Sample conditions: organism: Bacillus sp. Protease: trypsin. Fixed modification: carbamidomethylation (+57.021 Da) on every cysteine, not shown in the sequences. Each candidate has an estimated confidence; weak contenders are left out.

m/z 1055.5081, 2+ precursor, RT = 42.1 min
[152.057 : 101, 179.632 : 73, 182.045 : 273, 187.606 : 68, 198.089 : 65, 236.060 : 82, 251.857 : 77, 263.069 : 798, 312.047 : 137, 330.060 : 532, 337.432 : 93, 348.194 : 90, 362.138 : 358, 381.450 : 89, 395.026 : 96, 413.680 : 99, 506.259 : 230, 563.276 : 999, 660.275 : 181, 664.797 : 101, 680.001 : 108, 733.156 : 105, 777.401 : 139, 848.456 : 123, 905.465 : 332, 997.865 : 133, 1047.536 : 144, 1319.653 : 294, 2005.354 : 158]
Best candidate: DM(ox)VSQTIAGGSAAGATIGGTNSK (90%)
Modifications: oxidation on M2; Monoisotopic mass: 2109.0008 Da; Intensity explained: 61%; Bond coverage: 10 of 22; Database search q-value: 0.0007; Precursor neutral mass: 2109.002 Da; Residues whose order the peaks leave open: D1-M2, S4-I7, A8-S11, T16-I17, G19-T20, N21-K23
Peak annotations: 348.19 y(3), 506.26 y(5), 563.28 y(6), 777.40 y(8), 848.46 y(9), 905.47 y(10), 1047.54 y(12), 1319.65 y(16), 263.07 b(2), 362.14 b(3), 660.28 b(6)-H2O